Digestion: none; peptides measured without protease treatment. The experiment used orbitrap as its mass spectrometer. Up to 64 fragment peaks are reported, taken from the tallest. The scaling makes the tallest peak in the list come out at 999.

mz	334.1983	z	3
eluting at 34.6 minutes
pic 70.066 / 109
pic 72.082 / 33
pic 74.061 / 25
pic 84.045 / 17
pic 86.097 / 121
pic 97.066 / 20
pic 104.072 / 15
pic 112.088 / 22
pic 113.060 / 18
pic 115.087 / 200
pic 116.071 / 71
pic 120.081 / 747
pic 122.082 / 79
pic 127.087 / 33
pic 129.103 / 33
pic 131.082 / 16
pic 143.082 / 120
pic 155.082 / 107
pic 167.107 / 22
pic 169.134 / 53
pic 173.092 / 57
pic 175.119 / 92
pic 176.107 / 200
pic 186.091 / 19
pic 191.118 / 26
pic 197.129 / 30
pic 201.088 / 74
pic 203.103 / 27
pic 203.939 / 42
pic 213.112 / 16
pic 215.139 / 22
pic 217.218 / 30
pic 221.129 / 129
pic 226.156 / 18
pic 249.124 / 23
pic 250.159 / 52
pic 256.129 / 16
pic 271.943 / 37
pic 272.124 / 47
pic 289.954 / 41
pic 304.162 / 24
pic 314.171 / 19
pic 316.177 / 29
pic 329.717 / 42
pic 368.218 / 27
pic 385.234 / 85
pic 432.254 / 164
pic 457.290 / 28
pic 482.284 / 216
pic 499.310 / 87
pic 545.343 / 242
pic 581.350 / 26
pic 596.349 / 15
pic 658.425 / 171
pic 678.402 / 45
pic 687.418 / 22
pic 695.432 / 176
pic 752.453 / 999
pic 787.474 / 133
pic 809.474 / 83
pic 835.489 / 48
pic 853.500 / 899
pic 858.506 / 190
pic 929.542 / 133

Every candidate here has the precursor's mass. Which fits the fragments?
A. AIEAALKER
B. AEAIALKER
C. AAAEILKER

C: AAAEILKER. Totals of matched b and y ions: 7 for A, 7 for B and 10 for C.

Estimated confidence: 0.99
What each peak is: 175.119 [y1] | 304.162 [y2] | 432.254 [y3] | 545.343 [y4] | 658.425 [y5] | 329.717 [y5²⁺] | 787.474 [y6] | 858.506 [y7] | 929.542 [y8] | 143.082 [b2] | 385.234 [y6-H2O²⁺] | 115.087 [a2] | 272.124 [int(AAE)] | 314.171 [int(AEI)] | 84.045 [E-H2O immonium] | 86.097 [L/I immonium] | 112.088 [R-NH3 immonium]